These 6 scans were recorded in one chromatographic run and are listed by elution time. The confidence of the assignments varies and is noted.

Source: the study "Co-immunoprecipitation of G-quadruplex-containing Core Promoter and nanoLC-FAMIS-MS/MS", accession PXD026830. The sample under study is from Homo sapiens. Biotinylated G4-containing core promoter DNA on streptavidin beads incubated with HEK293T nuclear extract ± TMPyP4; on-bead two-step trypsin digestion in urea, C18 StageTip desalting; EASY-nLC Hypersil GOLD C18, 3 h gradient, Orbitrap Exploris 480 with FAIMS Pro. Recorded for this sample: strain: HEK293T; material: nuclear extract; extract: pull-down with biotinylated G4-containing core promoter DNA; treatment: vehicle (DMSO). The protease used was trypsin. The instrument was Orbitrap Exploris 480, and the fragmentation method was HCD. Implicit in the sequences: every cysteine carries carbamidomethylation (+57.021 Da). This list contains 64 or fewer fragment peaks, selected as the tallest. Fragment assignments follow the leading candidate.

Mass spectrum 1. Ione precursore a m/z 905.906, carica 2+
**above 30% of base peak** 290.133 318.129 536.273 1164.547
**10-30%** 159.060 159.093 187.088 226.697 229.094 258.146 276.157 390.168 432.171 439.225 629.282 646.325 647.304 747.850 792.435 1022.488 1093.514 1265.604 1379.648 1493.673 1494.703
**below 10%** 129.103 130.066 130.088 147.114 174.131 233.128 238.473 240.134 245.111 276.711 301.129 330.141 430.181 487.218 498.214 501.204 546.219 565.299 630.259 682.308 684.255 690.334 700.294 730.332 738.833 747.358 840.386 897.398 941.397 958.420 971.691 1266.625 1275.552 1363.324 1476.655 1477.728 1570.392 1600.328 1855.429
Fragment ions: y1 at 147.114, y2 at 276.157, y3 at 439.225, y4 at 536.273, y6 at 792.435, y8 at 1022.488, y9 at 1093.514, y10 at 1164.547, y11 at 1265.604, y12 at 1379.648, y12++ at 690.334, y13 at 1493.673, y13++ at 747.358, y14++ at 840.386, b2 at 318.129, b3 at 432.171, b4 at 546.219, b11 at 1275.552, y1-H2O at 129.103, y1-NH3 at 130.088, y2-H2O at 258.146, y5-H2O at 646.325, y5-NH3 at 647.304, y13-NH3 at 1476.655, y13-NH3++ at 738.833, b6-H2O at 700.294, b11-H2O++ at 629.282, a2 at 290.133, parent-NH3++ at 897.398, internal NN at 229.094, internal WN at 301.129, internal NNT at 330.141, internal PYE at 390.168, internal DDKQ at 487.218, Imm-W at 159.093
Match: MWNNTAADDKQPYEK
Assignment confidence: 99%
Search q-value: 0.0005

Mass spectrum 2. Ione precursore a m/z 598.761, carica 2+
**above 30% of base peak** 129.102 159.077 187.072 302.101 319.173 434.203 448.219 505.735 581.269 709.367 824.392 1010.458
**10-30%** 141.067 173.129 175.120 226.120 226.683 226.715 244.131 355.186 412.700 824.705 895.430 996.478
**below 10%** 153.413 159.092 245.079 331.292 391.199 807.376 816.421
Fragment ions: y1 at 175.120, y3 at 319.173, y4 at 434.203, y5 at 581.269, y6 at 709.367, y6++ at 355.186, y7 at 824.392, y7++ at 412.700, y8 at 895.430, y8++ at 448.219, y9 at 1010.458, y9++ at 505.735, b2 at 187.072, b3 at 302.101, y7-NH3 at 807.376, a2 at 159.077, internal DK at 244.131, internal ED at 245.079, internal DKF at 391.199
Match: GEDADKFDGSR
Assignment confidence: 99%
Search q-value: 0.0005

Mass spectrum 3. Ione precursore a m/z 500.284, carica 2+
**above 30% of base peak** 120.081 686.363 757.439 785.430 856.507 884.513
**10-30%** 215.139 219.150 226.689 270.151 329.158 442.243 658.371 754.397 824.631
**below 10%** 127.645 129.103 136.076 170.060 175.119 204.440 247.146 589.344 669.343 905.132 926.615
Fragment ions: y2 at 215.139, b3 at 329.158, b4 at 442.243, b5++ at 270.151, b6 at 686.363, b7 at 785.430, b6-NH3 at 669.343, a6 at 658.371, a7 at 757.439, internal FV-CO at 219.150, internal FV at 247.146, Imm-F at 120.081
Match: RGDLPFVVP
Assignment confidence: 99%
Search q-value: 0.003

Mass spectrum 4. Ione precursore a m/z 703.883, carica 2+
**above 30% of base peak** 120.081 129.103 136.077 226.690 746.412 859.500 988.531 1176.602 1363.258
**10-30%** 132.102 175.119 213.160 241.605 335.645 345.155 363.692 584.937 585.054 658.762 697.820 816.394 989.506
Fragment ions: y1 at 132.102, b6 at 746.412, b7 at 859.500, b8 at 988.531, b10 at 1176.602, y2-H2O at 213.160, Imm-F at 120.081
Match: KEVFELLEMGVL
Assignment confidence: 90%
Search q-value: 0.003

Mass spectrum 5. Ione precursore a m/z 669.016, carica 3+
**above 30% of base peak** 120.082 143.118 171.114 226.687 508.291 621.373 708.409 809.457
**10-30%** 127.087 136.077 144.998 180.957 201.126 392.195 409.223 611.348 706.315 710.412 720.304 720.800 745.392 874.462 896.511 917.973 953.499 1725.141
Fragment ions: y5 at 611.348, y6 at 710.412, y8 at 896.511, y16++ at 874.462, y17++ at 917.973, y18++ at 953.499, b2 at 171.114, a2 at 143.118, Imm-Y at 136.077
Match: VASSDLVNMGISVVSYTLK, carrying a sodium ion in place of a proton (+21.982 Da) at an undetermined site
Assignment confidence: 40%
Other possibilities: none of these (60%)

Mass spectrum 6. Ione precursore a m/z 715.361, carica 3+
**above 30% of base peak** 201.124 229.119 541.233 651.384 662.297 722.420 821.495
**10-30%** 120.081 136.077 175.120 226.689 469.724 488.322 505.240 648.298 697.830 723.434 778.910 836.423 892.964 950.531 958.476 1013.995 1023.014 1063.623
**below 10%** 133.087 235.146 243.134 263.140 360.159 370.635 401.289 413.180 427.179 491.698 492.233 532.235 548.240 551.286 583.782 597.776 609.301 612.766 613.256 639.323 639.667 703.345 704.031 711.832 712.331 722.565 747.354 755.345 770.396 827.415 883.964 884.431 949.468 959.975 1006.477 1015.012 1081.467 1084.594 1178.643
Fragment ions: y1 at 175.120, y3 at 401.289, y4 at 488.322, y5 at 651.384, y6 at 722.420, y7 at 821.495, y8 at 950.531, y9 at 1063.623, y10 at 1178.643, y14++ at 836.423, y15++ at 892.964, y16++ at 958.476, y16+++ at 639.323, y17++ at 1023.014, b2 at 229.119, b3 at 360.159, b9 at 1081.467, y14-H2O++ at 827.415, y15-H2O++ at 883.964, y16-H2O++ at 949.468, y17-H2O++ at 1013.995, a2 at 201.124, internal IE at 243.134, Imm-Y at 136.077
Match: VEMLDNLLDIEVAYSLLR and a calcium ion in place of two protons (+37.947 Da), position not fixed by the fragments
Assignment confidence: 90%